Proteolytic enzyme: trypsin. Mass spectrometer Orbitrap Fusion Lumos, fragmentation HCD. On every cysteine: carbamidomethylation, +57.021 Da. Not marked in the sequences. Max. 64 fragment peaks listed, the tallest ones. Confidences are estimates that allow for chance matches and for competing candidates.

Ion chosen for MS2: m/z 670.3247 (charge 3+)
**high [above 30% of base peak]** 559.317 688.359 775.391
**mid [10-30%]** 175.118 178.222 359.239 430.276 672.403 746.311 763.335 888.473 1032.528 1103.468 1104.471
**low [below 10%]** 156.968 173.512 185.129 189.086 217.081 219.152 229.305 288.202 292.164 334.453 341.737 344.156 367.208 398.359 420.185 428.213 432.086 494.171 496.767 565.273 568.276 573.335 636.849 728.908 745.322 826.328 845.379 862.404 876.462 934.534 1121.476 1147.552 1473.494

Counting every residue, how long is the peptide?
Residue count: 21.

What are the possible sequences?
{"AGYGANTGAVDGSLSEEAALR": "confident"}

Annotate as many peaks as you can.
- y1 +R, 175.118
- y2 +L, 288.202
- y3 +A, 359.239
- y4 +A, 430.276
- y5 +E, 559.317
- y6 +E, 688.359
- y7 +S, 775.391
- y8 +L, 888.473
- y10 +GS, 1032.528
- y11 +D, 1147.552
- b5, 420.185
- b9, 763.335
- b10 +V, 862.404
- b13 +DGS, 1121.476
- y11-H2O^2+, 565.273
- b9-H2O, 745.322
- b9-NH3, 746.311
- b10-NH3, 845.379
- b13-H2O, 1103.468
- internal AL, 185.129
- internal SE-CO, 189.086
- internal SE, 217.081
- internal GANT, 344.156
- b13-H2O iso1, 1104.471